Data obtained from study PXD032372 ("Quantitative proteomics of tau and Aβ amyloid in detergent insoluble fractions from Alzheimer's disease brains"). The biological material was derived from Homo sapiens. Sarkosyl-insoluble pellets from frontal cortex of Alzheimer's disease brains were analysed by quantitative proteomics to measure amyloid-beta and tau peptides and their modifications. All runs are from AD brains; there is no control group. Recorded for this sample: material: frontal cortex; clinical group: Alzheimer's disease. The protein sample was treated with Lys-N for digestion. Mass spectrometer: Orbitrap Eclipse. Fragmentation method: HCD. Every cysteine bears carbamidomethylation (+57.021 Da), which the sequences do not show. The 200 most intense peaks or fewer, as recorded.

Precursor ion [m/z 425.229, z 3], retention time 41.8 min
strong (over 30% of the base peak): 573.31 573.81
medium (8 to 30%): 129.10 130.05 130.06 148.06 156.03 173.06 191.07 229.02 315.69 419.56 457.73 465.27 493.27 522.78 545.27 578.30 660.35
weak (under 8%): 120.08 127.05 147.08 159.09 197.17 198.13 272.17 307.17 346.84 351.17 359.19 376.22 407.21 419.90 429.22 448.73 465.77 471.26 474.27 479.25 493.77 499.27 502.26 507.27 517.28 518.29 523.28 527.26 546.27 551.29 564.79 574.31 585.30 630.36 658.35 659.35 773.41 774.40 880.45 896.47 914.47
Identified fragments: 148.06 (y1), 429.22 (b4), 585.30 (b5), 407.21 (b7^2), 914.47 (b8), 457.73 (b8^2), 507.27 (b9^2), 130.05 (y1-H2O), 896.47 (b8-H2O), 448.73 (b8-H2O^2)
Candidates:
1. KANDRLDTVLE	90%
Modifications: none
Elemental formula: C53H92N16O20
Monoisotopic mass: 1272.6674 Da
Share of listed intensity explained: 13%
Bond coverage: 6 of 10
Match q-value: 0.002
Protein's organism: Homo sapiens
Precursor neutral mass: 1272.665 Da
Order not fixed by the main ion series: K1-D4, L6-D7